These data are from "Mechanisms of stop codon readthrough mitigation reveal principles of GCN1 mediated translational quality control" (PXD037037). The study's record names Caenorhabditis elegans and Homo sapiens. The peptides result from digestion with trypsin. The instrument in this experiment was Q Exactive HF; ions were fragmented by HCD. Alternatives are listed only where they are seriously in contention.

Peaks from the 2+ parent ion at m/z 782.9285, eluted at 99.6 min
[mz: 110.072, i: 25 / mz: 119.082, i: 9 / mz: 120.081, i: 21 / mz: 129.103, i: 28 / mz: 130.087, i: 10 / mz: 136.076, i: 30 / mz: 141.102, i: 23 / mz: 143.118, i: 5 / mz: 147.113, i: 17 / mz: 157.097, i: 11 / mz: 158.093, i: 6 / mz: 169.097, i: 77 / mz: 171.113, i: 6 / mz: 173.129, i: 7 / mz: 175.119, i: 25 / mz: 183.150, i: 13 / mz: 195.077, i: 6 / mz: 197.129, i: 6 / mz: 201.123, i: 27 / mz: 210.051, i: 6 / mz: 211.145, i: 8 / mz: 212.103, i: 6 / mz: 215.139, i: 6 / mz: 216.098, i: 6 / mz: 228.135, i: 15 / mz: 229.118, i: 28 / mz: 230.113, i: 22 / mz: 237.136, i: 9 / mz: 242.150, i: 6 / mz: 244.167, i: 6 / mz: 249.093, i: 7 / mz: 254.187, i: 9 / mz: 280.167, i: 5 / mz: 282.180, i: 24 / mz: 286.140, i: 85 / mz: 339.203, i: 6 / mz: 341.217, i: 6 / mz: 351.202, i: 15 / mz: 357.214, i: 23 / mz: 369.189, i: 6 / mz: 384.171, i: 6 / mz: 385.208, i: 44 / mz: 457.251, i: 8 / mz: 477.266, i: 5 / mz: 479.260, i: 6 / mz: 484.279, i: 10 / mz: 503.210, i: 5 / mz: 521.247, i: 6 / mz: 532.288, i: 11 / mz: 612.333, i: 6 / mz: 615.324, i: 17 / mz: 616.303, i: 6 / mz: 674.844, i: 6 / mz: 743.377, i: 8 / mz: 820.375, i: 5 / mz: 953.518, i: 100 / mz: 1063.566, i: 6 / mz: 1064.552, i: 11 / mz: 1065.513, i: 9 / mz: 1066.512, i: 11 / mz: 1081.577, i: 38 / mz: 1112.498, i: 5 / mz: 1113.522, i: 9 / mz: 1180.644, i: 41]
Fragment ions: y1 +R 175.12; y4 +APN 457.25; y6 +GT 615.32; y7 +Q 743.38; y9 +PL 953.52; y9++ 477.27; y10 +Q 1081.58; y11 +V 1180.64; b2 +DL 229.12; b3 +G 286.14; b4 +V 385.21; b5 +V 484.28; b6 +Q 612.33; y1-NH3 158.09; y3-NH3 369.19; y10-H2O 1063.57; y10-NH3 1064.55; y10-H2O++ 532.29; a2 201.12; a4 357.21; internal GV-CO 129.10; internal AP-CO 141.10; internal LG-CO 143.12; internal GV 157.10; internal AP 169.10; internal LG 171.11; internal PL-CO 183.15; internal PL 211.15; internal PN 212.10; internal VQ 228.14; internal GTA 230.11; internal LQ 242.15; internal QPL 339.20
Ranked matches:
1. DLGVVQPLQGTAPNR (confidence 0.99)
Formula: C67H113N21O22 | Mass error: +3.5 ppm | Intensity explained: 71% | Protein match: Asparagine synthetase [glutamine-hydrolyzing] (asns-2, Q21463) | Measured neutral mass: 1563.842 Da | Peptide ends: one end was not made by the enzyme | Stretches of unproven order: D1-L2, P7-L8, G10-T11, A12-N14